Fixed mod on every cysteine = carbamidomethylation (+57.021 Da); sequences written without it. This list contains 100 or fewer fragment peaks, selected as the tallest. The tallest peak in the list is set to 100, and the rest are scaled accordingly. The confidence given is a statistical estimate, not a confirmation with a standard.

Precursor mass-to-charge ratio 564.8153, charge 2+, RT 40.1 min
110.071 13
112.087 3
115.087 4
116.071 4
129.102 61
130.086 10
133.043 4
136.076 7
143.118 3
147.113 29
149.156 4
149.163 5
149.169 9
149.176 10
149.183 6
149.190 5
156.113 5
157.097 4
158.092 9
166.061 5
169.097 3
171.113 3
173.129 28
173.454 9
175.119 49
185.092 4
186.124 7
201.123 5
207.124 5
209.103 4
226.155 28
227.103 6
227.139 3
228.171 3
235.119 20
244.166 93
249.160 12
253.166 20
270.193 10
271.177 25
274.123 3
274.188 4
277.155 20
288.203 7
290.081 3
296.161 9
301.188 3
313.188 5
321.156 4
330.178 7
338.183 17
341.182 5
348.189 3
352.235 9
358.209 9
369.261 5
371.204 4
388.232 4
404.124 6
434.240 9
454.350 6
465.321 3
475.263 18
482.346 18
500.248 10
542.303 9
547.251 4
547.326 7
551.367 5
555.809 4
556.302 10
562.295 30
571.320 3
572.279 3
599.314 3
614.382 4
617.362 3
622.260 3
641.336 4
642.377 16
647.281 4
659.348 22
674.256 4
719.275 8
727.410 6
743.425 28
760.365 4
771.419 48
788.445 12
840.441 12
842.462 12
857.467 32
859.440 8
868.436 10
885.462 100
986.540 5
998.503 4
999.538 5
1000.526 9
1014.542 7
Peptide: IRVICENPK
ID confidence: 0.99
Mods: only the fixed ones
Mass error: +3.5 ppm
Bond coverage: 7 of 8
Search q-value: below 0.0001
From protein: Large ribosomal subunit protein bL36 (rpmJ, P68994)
Organism: Fusobacterium nucleatum
Measured neutral mass: 1127.616 Da
Peaks accounted for: immonium R-NH3 112.087, y1-H2O 129.102, y1-NH3 130.086, immonium C(cam) 133.043, y1 147.113, y2-H2O 226.155, y2-NH3 227.139, y2 244.166, b2-NH3 253.166, b2 270.193, y3-NH3 341.182, b3-NH3 352.235, y3 358.209, b3 369.261, int CEN 404.124, a4 454.350, b4-NH3 465.321, b4 482.346, parent-H2O^2+ 555.809, parent-NH3^2+ 556.302, a5 614.382, b5 642.377, y5 647.281, a6 743.425, y6 760.365, b6 771.419, a7 857.467, y7 859.440, b7-NH3 868.436, b7 885.462, y8-NH3 998.503

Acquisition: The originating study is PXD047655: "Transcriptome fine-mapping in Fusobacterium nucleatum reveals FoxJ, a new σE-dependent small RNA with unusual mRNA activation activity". The specimen is from Fusobacterium nucleatum subsp. nucleatum ATCC 23726. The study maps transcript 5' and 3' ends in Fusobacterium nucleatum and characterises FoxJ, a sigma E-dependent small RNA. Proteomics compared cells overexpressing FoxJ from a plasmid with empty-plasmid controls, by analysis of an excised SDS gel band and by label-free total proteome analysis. Sample details: strain: ATCC 23726; material: cells; genome: NZ_CP028109.1. enzyme=trypsin. Run on Orbitrap Fusion, fragmented with HCD.